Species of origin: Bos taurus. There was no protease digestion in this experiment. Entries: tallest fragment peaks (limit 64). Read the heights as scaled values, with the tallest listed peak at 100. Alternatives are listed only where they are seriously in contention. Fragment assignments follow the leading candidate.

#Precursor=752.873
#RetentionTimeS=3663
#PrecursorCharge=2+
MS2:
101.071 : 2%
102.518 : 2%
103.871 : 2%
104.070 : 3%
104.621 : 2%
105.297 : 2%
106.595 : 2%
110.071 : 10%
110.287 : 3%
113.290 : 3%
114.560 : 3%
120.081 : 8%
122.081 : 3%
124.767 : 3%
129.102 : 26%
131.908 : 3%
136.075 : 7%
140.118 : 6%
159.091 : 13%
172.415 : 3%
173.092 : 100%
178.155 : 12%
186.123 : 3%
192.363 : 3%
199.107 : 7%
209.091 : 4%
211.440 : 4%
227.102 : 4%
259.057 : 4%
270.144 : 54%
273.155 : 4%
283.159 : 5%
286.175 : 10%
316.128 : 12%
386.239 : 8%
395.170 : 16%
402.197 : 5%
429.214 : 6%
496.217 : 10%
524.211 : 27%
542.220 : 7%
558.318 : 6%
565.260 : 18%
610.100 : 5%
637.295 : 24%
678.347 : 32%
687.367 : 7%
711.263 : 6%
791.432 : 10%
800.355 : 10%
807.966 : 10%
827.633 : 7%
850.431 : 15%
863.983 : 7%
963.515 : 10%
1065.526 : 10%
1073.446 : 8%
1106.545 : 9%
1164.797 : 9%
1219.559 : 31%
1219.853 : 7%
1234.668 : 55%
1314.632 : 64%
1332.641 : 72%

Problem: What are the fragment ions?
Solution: {"y2": 173.09, "y3": 286.18, "y6": 558.32, "y7": 687.37, "y8": 850.43, "y9": 963.52, "b2": 227.10, "b4": 542.22, "b10": 1219.56, "b11": 1332.64, "b2-H2O": 209.09, "b3-H2O": 395.17, "b4-H2O": 524.21, "b5-H2O": 637.30, "b6-H2O": 800.36, "b9-H2O": 1073.45, "b11-H2O": 1314.63, "a2": 199.11, "GK internal": 186.12, "SGK internal": 273.16, "WE internal": 316.13, "SGKI internal": 386.24, "ESGK internal": 402.20, "WEI internal": 429.21, "immonium Y": 136.08, "immonium W": 159.09}

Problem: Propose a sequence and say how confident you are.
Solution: EPWEIYESGKIPG
Conf.: confident, 99%